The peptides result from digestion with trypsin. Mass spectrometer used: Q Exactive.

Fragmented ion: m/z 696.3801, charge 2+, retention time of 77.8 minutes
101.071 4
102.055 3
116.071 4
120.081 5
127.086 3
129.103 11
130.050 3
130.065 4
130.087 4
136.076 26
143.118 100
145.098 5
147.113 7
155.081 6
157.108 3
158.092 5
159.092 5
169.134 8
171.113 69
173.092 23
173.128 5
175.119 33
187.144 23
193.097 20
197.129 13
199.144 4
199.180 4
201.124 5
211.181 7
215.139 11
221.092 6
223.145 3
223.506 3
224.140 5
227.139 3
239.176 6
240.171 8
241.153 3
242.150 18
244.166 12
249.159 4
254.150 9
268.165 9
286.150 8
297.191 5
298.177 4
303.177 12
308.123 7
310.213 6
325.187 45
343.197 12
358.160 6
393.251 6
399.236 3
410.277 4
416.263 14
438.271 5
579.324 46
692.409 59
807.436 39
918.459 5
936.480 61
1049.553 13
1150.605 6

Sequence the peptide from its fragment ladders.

The 2+ precursor ion, m/z 696.3801, has neutral mass 1390.746 Da.

y ions, from the C-terminus, starting at water plus a proton (19.018):
y1 175.119: +156.101 = R
y2 303.177: +128.058 = Q
y3 416.263: +113.086 = L/I
y4 579.324: +163.061 = Y
y5 692.409: +113.085 = L/I
y6 807.436: +115.027 = D
y7 936.480: +129.044 = E
y8 1049.553: +113.073 = L/I
y9 1150.605: +101.052 = T
Delta mass, final y ion to intact peptide (MH+): 241.15 = a gap that could be L/I + Q

Stepping through the b ions from the N-terminus, beginning from a proton (1.007):
b2 171.113: +170.106 = a gap that could be A + V, or G + L/I
b3 242.150: +71.037 = A
b4 343.197: +101.047 = T

The steps fix {170.106}ATLEDLYLQR, where a mass stands for residues that they leave open. Mass does not tell L from I, so L stands for either.

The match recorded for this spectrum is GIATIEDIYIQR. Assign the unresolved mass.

- GI: calculated 170.106, observed 170.106
Total: 1390.746 Da calculated, 1390.746 Da from the precursor.

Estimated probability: 99%
Matched peaks:
101.071  Q immonium
102.055  E immonium
136.076  Y immonium
143.118  a2
145.098  int(AT-28)
155.081  int(AT-18)
157.108  y1-18
158.092  y1-17
171.113  b2
173.092  int(AT)
175.119  y1
187.144  int(TI-28)
197.129  int(TI-18)
215.139  int(TI)
224.140  b3-18
242.150  b3
286.150  y2-17
303.177  y2
325.187  b4-18
343.197  b4
358.160  int(IED)
399.236  y3-17
416.263  y3
438.271  b5-18
579.324  y4
692.409  y5
807.436  y6
936.480  y7
1049.553  y8
1150.605  y9